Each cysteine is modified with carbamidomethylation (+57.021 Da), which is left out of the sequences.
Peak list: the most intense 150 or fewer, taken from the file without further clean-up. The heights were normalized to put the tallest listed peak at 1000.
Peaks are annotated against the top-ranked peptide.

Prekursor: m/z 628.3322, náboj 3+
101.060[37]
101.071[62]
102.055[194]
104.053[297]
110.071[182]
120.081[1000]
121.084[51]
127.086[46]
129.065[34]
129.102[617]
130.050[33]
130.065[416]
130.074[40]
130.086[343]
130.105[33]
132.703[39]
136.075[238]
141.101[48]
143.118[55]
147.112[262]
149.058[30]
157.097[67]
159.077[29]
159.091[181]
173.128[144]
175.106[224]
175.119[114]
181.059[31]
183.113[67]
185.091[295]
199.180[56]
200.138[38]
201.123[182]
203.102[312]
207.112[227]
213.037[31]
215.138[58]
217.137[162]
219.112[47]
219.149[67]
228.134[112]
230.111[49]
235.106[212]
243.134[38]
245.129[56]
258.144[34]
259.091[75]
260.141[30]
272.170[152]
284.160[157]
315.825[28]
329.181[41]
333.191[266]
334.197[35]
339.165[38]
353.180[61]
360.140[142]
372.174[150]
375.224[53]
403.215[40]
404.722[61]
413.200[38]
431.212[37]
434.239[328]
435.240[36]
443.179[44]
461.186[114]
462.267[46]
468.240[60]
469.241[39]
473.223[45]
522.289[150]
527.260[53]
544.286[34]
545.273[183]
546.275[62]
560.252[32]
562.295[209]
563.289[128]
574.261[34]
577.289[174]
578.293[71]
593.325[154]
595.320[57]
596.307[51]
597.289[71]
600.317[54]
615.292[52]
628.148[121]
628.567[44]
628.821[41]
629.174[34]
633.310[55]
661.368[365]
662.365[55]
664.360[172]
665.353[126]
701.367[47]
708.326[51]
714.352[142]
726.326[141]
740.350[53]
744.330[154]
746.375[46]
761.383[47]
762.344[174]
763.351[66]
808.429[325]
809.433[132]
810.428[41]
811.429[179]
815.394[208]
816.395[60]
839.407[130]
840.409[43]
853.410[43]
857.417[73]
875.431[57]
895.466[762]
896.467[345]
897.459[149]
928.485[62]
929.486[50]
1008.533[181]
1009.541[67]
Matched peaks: 147.11 = y1, 333.19 = y2, 434.24 = y3, 562.30 = y4, 661.37 = y5, 808.43 = y6, 404.72 = y6^2+, 895.47 = y7, 1008.53 = y8, 203.10 = b2, 403.22 = b4, 633.31 = b6, 762.34 = b7, 875.43 = b8, 129.10 = y1-H2O, 130.09 = y1-NH3, 544.29 = y4-H2O, 545.27 = y4-NH3, 185.09 = b2-H2O, 284.16 = b3-H2O, 615.29 = b6-H2O, 744.33 = b7-H2O, 857.42 = b8-H2O, 175.11 = a2, 375.22 = a4, 173.13 = internal TV-CO, 183.11 = internal TV-H2O, 200.14 = internal VQ-CO, 201.12 = internal TV, 207.11 = internal SF-CO, 215.14 = internal EL-CO, 228.13 = internal VQ, 230.11 = internal QT, 235.11 = internal SF, 243.13 = internal EL, 259.09 = internal EE, 329.18 = internal VQT, 360.14 = internal TEE, 372.17 = internal EEL, 431.21 = internal VTTE, 461.19 = internal TTEE, 473.22 = internal TEEL, 101.07 = imm. Q, 102.06 = imm. E, 120.08 = imm. F, 159.09 = imm. W, 121.08 = imm. F M+1, 334.20 = y2 M+1, 435.24 = y3 M+1, 546.28 = y4-NH3 M+1, 662.37 = y5 M+1, 763.35 = b7 M+1, 809.43 = y6 M+1, 896.47 = y7 M+1, 1009.54 = y8 M+1
Candidate: TTVTTEELLSFVQTWK
Chance of being right: 99%
PTMs: none
Theoretical neutral mass: 1881.9724 Da
Mass error: +1.3 ppm
Intensity explained: 62%
Bond coverage: 12 of 15
Source protein: Coiled-coil domain-containing protein 180 (CCDC180, Q9P1Z9)
Species: Homo sapiens
Order taken from the database: V3-T4, T5-E6

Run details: The biological material was derived from Homo sapiens. Digestion of the proteins employed trypsin. Fragmented by HCD.